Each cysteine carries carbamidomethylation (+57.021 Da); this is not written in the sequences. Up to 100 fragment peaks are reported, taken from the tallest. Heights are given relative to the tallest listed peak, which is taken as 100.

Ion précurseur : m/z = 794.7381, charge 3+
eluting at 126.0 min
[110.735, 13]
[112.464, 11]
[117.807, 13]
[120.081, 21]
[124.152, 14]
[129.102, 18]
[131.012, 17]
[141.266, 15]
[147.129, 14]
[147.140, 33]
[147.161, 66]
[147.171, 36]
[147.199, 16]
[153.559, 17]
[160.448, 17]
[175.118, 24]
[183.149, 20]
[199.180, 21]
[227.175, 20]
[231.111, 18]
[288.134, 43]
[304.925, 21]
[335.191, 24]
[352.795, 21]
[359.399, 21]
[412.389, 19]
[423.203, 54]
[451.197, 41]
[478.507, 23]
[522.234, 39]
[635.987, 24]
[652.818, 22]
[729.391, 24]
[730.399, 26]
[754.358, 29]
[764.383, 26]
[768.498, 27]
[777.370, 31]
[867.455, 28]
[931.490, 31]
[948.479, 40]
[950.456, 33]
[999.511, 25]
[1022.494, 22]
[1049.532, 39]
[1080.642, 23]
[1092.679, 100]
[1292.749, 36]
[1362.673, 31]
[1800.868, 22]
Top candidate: (+26.02)-FGGYAQSGLLAEITPDKAFQDK
Match confidence: 40%
Competing matches: something else - 60%
Peaks accounted for:
  120.081 F immonium
  129.102 y(1)-18
  231.111 b(2)
  288.134 b(3)
  423.203 a(4)
  451.197 b(4)
  522.234 b(5)
  729.391 y(13)-18(2+)
  948.479 y(8)
  1049.532 y(9)
  1362.673 y(12)

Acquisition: In terms of species, the sample is from Homo sapiens. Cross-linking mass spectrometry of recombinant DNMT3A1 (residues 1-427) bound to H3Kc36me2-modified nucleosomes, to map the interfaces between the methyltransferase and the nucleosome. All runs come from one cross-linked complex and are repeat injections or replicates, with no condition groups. Recorded for this sample: material: recombinant DNMT3A1 (1-427) in complex with H3Kc36me2 nucleosomes; treatment: EDC/sulfo-NHS cross-linking; extract: gel bands above DNMT3A1 1-427, tryptic digest. The digesting enzyme was trypsin. Data acquired on Orbitrap Fusion Lumos.